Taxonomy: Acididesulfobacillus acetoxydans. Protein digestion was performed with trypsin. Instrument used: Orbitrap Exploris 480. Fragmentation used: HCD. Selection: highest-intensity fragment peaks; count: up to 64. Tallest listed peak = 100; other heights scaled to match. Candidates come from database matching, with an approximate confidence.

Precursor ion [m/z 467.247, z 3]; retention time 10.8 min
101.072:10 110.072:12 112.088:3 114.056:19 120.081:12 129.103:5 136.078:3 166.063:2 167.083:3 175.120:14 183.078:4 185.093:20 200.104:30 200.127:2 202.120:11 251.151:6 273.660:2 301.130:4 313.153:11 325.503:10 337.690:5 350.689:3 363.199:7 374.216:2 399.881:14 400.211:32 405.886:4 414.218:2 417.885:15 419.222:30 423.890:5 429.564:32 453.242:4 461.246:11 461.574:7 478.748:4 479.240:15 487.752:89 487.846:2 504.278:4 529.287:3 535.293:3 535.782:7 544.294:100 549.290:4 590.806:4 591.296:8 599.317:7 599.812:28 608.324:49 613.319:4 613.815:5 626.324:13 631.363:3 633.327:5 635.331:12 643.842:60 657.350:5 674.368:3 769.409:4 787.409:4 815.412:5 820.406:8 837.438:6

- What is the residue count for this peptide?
  Peptide length = 12 residues.

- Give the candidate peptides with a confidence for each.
  (ac)-AAQLHYQGTGRR, 99%

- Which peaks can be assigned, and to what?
  101.07 (immonium Q) | 110.07 (immonium H) | 112.09 (immonium R-NH3) | 114.06 (b1) | 136.08 (immonium Y) | 167.08 (b2-H2O) | 175.12 (y1) | 185.09 (b2) | 200.10 (internal AQ) | 251.15 (internal LH) | 273.66 (y5++) | 301.13 (internal HY) | 313.15 (b3) | 337.69 (y6++) | 363.20 (y9+++) | 405.89 (y10+++) | 414.22 (internal LHY) | 419.22 (y7++) | 429.56 (y11+++) | 461.25 (parent-H2O+++) | 461.57 (parent-NH3+++) | 478.75 (y8-H2O++) | 479.24 (y8-NH3++) | 487.75 (y8++) | 529.29 (y5-NH3) | 535.29 (y9-H2O++) | 535.78 (y9-NH3++) | 544.29 (y9++) | 599.32 (y10-H2O++) | 599.81 (y10-NH3++) | 608.32 (y10++) | 635.33 (y11-NH3++) | 643.84 (y11++) | 657.35 (y6-NH3) | 674.37 (y6) | 820.41 (y7-NH3) | 837.44 (y7)